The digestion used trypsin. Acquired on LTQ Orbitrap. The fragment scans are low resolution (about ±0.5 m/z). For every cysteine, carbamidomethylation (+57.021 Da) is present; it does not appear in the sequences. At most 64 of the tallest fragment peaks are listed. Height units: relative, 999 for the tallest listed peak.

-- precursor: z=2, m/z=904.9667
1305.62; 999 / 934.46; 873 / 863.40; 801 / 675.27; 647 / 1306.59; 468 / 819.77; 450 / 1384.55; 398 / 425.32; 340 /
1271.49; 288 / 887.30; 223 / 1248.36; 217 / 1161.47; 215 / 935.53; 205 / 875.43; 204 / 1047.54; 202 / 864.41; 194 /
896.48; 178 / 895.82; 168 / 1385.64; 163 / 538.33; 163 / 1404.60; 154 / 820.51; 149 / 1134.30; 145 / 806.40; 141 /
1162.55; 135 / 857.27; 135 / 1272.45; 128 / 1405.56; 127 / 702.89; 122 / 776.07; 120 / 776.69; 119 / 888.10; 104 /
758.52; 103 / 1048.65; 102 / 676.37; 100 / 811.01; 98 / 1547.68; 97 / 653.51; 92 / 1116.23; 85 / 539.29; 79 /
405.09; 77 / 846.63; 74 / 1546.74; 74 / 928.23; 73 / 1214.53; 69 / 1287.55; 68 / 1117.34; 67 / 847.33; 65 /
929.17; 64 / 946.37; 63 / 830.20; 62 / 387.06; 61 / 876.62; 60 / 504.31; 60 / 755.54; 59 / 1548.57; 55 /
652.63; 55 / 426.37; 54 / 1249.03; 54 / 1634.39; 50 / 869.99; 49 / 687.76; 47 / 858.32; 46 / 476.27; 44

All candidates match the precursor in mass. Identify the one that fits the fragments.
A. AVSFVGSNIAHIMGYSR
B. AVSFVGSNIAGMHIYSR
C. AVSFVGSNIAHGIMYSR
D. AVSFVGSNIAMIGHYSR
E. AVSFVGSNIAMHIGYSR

Select B (AVSFVGSNIAGMHIYSR).

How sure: almost certain
Assigned peaks: 1305.62 y12, 934.46 y8, 863.40 y7, 675.27 y5, 1306.59 y12 iso1, 819.77 y15++, 1384.55 b14, 425.32 y3, 1271.49 b13, 1248.36 y11, 1161.47 y10, 935.53 y8 iso1, 875.43 b9, 1047.54 y9, 864.41 y7 iso1, 895.82 p-H2O++, 1385.64 b14 iso1, 538.33 y4, 1404.60 y13, 1134.30 b12, 806.40 y6, 1162.55 y10 iso1, 1272.45 b13 iso1, 1405.56 y13 iso1, 702.89 y13++, 776.69 y14++, 1048.65 y9 iso1, 676.37 y5 iso1, 811.01 y15-H2O++, 1547.68 b15, 653.51 y12++, 405.09 b4, 1287.55 y12-H2O, 946.37 b10, 387.06 b4-H2O, 876.62 b9 iso1, 504.31 b5, 1548.57 b15 iso1, 426.37 y3 iso1, 476.27 a5